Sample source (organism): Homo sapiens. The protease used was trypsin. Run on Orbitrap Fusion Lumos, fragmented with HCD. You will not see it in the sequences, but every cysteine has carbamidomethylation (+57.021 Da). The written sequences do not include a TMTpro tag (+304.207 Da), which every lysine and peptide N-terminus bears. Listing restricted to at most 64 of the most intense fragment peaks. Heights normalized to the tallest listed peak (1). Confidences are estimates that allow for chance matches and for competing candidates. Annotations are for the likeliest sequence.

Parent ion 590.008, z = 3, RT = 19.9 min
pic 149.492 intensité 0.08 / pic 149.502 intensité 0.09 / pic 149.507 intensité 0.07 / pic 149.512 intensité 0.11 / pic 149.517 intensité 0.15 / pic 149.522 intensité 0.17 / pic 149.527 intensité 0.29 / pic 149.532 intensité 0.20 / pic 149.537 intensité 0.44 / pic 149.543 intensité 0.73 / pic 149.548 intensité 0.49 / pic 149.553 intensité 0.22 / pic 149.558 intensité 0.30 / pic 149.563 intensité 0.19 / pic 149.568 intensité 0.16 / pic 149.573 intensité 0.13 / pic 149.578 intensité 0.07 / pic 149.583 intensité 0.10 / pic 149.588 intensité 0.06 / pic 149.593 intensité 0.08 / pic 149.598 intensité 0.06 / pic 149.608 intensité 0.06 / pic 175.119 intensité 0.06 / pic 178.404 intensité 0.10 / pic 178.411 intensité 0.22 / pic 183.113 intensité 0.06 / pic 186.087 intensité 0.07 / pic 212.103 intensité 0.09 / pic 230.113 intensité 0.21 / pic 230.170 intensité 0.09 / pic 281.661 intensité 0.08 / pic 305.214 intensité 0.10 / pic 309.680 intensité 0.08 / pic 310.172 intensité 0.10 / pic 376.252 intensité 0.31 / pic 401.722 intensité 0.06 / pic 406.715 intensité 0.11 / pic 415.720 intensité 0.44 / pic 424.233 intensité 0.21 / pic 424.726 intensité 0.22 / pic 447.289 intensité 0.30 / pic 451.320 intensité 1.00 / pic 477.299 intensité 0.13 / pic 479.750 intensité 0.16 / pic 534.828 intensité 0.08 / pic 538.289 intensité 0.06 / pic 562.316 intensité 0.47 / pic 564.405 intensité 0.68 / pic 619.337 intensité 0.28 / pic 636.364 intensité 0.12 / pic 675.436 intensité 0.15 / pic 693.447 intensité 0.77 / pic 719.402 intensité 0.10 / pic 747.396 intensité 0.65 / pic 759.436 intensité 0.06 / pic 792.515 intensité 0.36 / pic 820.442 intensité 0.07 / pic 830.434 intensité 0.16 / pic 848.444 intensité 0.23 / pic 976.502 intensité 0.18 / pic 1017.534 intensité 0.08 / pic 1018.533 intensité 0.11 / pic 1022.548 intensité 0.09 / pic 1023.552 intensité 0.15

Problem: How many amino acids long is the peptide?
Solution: Number of residues: 11.

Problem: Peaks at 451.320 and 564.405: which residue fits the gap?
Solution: The peaks are 113.085 apart, matching leucine or isoleucine (L/I) with residue mass 113.084.

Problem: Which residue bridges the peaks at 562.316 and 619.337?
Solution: Between the peaks lies a gap of 57.021, matching glycine (G), for which the residue mass is 57.021.

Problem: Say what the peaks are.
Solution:
451.320: y1 +K
564.405: y2 +I
693.447: y3 +E
792.515: y4 +V
376.252: b1 +A
447.289: b2 +A
562.316: b3 +D
619.337: b4 +G
747.396: b5 +Q
848.444: b6 +T
976.502: b7 +Q
675.436: y3-H2O
830.434: b6-H2O
719.402: a5
186.087: int(GQ)
212.103: int(QT-H2O)
230.113: int(QT)
305.214: tag ion

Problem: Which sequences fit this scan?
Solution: AADGQTQVEIK
Confidence: 99%
Also possible: none close

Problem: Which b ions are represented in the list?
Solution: b1, b2, b3, b4, b5, b6 and b7.

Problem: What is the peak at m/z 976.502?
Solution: You are looking at b7 at m/z 976.502, which corresponds to the first 7 residues (AADGQTQ), charge 1+.

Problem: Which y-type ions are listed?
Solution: y1, y2, y3 and y4.